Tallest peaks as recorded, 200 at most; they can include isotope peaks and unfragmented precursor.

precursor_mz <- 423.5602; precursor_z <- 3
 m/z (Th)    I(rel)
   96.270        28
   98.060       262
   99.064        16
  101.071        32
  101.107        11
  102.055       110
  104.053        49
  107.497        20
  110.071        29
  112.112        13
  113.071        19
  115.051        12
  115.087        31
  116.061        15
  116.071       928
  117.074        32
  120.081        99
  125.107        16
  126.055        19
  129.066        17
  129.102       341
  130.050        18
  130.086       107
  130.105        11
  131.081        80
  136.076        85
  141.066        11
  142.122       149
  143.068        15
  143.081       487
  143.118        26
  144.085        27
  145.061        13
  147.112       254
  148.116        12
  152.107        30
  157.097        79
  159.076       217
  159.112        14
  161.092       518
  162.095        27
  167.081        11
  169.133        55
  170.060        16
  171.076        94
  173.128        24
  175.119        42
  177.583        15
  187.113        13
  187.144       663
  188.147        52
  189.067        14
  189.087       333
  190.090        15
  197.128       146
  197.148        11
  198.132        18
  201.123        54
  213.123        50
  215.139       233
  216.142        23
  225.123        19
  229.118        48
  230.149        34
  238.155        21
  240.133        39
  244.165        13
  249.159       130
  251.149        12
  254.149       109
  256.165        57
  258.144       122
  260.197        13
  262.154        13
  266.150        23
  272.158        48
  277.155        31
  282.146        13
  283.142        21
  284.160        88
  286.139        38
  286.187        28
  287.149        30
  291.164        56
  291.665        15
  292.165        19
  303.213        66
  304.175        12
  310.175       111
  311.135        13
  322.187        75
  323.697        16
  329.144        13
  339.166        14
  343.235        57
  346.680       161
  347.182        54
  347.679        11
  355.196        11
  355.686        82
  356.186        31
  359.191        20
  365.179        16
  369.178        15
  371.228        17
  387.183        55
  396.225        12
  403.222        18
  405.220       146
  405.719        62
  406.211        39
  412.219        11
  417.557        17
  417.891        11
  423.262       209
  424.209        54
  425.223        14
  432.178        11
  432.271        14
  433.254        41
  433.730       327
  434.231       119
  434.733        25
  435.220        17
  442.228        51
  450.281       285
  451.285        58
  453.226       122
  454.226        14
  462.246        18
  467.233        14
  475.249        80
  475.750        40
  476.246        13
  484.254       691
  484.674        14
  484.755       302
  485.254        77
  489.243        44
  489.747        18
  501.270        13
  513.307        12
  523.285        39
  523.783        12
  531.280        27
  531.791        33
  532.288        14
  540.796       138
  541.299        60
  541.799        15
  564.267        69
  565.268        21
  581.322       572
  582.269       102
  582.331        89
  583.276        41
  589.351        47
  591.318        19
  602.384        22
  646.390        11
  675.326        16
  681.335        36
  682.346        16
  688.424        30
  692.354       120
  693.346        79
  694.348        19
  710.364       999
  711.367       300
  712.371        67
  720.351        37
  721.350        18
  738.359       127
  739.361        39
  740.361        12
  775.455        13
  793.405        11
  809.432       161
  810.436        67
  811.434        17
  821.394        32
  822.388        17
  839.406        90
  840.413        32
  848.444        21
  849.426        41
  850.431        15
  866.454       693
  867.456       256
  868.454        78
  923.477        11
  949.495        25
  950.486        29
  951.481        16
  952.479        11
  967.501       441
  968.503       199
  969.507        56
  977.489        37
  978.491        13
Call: STITGVEMFRK
Estimated confidence: 0.99
Modified residues: none | Monoisotopic mass: 1267.6595 Da | Matched intensity: 68% | Backbone bonds with an ion: 10 of 10 | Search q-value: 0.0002 | Protein match: Elongation factor Tu (tuf, D8DU25) | Protein positions: 255-265 | Measured neutral mass: 1267.659 Da
Fragment matches:
101.107 → imm K
102.055 → imm E
104.053 → imm M
120.081 → imm F
129.102 → y1-H2O
130.086 → y1-NH3
130.105 → y1-H2O iso1
131.081 → int. TG-CO
141.066 → int. TG-H2O
147.112 → y1
148.116 → y1 iso1
157.097 → int. GV
159.076 → int. TG
161.092 → a2
162.095 → a2 iso1
171.076 → b2-H2O
187.144 → int. TI-CO
188.147 → int. TI-CO iso1
189.087 → b2
190.090 → b2 iso1
197.128 → int. TI-H2O
198.132 → int. TI-H2O iso1
201.123 → int. VE-CO
215.139 → int. TI
216.142 → int. TI iso1
229.118 → int. VE
240.133 → int. TGV-H2O
254.149 → int. ITG-H2O
258.144 → int. TGV
272.158 → int. ITG
284.160 → b3-H2O
286.139 → int. GVE
286.187 → y2-NH3
291.164 → y4++
291.665 → y4++ iso1
303.213 → y2
304.175 → int. FR
346.680 → y5-H2O++
347.182 → y5-H2O++ iso1
355.686 → y5++
356.186 → y5++ iso1
371.228 → int. ITGV
387.183 → int. TGVE
403.222 → b4
405.220 → y6++
405.719 → y6++ iso1
417.557 → p-H2O+++
417.891 → p-H2O+++ iso1
432.271 → y3-H2O
433.254 → y3-NH3
433.730 → y7++
434.231 → y7++ iso1
434.733 → y7++ iso2
442.228 → b5-H2O
450.281 → y3
451.285 → y3 iso1
475.249 → y8-H2O++
475.750 → y8-H2O++ iso1
484.254 → y8++
484.755 → y8++ iso1
485.254 → y8++ iso2
531.791 → y9-H2O++
532.288 → y9-H2O++ iso1
540.796 → y9++
541.299 → y9++ iso1
541.799 → y9++ iso2
581.322 → y4
591.318 → y10++
692.354 → y5-H2O
710.364 → y5
711.367 → y5 iso1
712.371 → y5 iso2
809.432 → y6
810.436 → y6 iso1
811.434 → y6 iso2
848.444 → y7-H2O
849.426 → y7-NH3
850.431 → y7-NH3 iso1
866.454 → y7
867.456 → y7 iso1
868.454 → y7 iso2
949.495 → y8-H2O
967.501 → y8
968.503 → y8 iso1
969.507 → y8 iso2

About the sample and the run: Sample: Segatella baroniae B14. Experimental condition: strain: B14; material: cells; medium: M2-B. Protein cleavage by trypsin. Spectra from Q Exactive HF, fragmentation method HCD.